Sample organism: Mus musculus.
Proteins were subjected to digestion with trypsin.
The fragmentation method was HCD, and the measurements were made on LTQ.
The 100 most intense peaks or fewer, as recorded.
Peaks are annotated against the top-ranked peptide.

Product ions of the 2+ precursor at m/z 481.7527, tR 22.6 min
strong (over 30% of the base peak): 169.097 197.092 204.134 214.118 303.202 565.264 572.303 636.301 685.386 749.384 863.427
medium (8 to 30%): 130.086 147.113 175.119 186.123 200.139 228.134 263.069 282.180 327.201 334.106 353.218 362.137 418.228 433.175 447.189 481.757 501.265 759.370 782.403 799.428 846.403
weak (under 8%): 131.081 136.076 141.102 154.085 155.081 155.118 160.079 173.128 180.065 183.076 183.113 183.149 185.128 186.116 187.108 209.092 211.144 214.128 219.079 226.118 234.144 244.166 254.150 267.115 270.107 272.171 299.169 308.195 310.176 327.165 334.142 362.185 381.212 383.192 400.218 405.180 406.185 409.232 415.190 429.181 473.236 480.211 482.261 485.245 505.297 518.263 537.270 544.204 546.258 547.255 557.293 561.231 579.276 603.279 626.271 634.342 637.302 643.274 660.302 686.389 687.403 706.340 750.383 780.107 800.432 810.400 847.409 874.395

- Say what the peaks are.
  130.09 is y1-NH3; 147.11 is y1; 185.13 is internal-LA; 186.12 is a2; 187.11 is y2-NH3; 197.09 is b2-NH3; 200.14 is internal-NL-CO; 204.13 is y2; 214.12 is b2; 219.08 is internal-AM[Oxidation]; 228.13 is internal-NL; 263.07 is internal-M[Oxidation]D; 299.17 is internal-NLA; 303.20 is y3; 310.18 is b3-NH3; 327.20 is b3; 334.11 is internal-AM[Oxidation]D; 362.14 is internal-M[Oxidation]DV; 381.21 is b4-NH3; 400.22 is y4-H2O; 418.23 is y4; 433.18 is internal-AM[Oxidation]DV; 447.19 is internal-LAM[Oxidation]D; 473.24 is precursor-NH3++; 501.27 is y5-CH4SO; 565.26 is y5; 572.30 is y6-CH4SO; 636.30 is y6; 637.30 is y6 isotope; 643.27 is b6-NH3; 660.30 is b6; 685.39 is y7-CH4SO; 686.39 is y7-CH4SO isotope; 749.38 is y7; 750.38 is y7 isotope; 759.37 is b7; 799.43 is y8-CH4SO; 800.43 is y8-CH4SO isotope; 846.40 is y8-NH3; 847.41 is y8-NH3 isotope; 863.43 is y8

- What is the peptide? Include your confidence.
  VNLAM[Oxidation]DVGK
ID confidence: 99%
Other candidates: none found

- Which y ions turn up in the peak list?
  y1, y2, y3, y4, y5, y6, y7 and y8.